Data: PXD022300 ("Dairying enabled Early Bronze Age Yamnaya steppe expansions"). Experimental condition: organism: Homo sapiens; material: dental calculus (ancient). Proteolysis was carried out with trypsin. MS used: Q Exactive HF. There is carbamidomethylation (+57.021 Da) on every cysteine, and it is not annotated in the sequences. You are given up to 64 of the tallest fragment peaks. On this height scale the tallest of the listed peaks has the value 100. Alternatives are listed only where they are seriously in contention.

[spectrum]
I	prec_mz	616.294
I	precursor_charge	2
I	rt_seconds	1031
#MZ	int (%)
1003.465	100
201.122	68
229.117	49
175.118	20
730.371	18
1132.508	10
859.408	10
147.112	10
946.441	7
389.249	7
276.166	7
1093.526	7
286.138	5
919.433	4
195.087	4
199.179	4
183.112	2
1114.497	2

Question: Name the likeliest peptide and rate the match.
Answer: VEGSEDPEITR - 99%

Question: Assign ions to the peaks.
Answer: 1003.47 y9; 201.12 a2; 229.12 b2; 175.12 y1; 730.37 y6; 1132.51 y10; 859.41 y7; 946.44 y8; 389.25 y3; 276.17 y2; 286.14 b3; 1114.50 y10-H2O

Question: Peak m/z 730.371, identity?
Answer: The peak at m/z 730.371 belongs to y6, i.e. the last 6 residues (DPEITR), charge 1+.

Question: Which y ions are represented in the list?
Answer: y1, y2, y3, y6, y7, y8, y9 and y10.

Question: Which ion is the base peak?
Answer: m/z 1003.465 is identified as y9, representing the last 9 residues (GSEDPEITR), charge 1+.

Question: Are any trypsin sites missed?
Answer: None.